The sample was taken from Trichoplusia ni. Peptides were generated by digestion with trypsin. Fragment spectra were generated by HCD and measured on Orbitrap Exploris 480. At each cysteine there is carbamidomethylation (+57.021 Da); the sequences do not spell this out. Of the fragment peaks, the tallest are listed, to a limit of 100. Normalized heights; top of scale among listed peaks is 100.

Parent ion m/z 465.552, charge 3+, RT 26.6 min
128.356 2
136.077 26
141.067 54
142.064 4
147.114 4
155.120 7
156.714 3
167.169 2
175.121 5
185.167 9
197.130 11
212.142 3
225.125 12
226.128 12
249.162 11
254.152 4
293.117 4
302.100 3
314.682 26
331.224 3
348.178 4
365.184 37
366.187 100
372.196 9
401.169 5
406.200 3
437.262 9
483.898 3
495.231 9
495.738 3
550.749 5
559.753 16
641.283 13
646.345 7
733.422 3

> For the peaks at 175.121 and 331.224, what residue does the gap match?
With a residue mass of 156.101, arginine (R) matches the gap of 156.103.

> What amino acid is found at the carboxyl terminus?
Arginine, R.

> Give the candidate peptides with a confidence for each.
LYEMDDAPERR
Probability correct: 0.99
Next best: none

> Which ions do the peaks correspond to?
immonium Y 136.077
y_1 175.121
a_2 249.162
internal-DDA 302.100
y_5++ 314.682
y_2 331.224
y_6++ 372.196
b_3 406.200
y_8++ 495.231
y_9-H2O++ 550.749
y_9++ 559.753
y_10++ 641.283